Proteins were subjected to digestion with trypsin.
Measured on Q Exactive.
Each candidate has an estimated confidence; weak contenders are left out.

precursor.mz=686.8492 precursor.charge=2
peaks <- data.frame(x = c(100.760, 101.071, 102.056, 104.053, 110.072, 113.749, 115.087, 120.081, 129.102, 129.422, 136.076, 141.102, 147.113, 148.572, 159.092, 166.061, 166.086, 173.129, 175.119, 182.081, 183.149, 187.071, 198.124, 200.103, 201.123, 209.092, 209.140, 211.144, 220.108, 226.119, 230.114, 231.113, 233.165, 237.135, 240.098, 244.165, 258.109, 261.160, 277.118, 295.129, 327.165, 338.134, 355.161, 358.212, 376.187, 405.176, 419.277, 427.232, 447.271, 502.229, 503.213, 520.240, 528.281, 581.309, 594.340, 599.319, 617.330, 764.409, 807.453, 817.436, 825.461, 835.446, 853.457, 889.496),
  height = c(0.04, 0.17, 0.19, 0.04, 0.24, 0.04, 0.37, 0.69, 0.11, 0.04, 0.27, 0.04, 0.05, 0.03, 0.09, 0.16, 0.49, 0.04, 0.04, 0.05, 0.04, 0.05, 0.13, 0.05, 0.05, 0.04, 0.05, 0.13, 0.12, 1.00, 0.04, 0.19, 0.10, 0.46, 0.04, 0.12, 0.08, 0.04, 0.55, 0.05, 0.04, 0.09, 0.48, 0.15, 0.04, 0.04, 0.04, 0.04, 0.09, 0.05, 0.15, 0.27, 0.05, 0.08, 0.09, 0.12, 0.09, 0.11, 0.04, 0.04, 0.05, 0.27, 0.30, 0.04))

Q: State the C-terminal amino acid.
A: F = phenylalanine.

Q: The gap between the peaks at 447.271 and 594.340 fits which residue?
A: Spacing 147.069 -> phenylalanine (F), residue mass 147.068.

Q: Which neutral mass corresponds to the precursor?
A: 1371.684 Da, which is the difference m/z − 1.00728 multiplied by 2.

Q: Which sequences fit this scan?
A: VHPLFSTAPQEF, almost certain

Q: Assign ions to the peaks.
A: 226.119: internal-PQ, 120.081: imm(F), 277.118: y2-H2O+, 166.086: y1+, 355.161: internal-PQE, 237.135: b2+, 853.457: b8+, 835.446: b8-H2O+, 520.240: y4+, 110.072: imm(H), 102.056: imm(E), 101.071: imm(Q), 358.212: internal-PLF, 503.213: y4-NH3+, 198.124: internal-PQ-CO, 211.144: internal-PL, 764.409: b7-H2O+, 233.165: internal-LF-CO, 617.330: internal-PLFSTA, 447.271: b4+, 594.340: b5+, 258.109: internal-QE, 825.461: a8+, 295.129: y2+, 209.140: a2+, 502.229: y4-H2O+, 230.114: internal-QE-CO, 183.149: internal-PL-CO, 261.160: internal-LF, 240.098: internal-QE-H2O, 405.176: y3-H2O+, 419.277: a4+, 427.232: b8++

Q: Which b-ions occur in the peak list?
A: b2, b4, b5 and b8.

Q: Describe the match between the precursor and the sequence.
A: The deviation from the calculated m/z of 686.8484 is +1.1 ppm.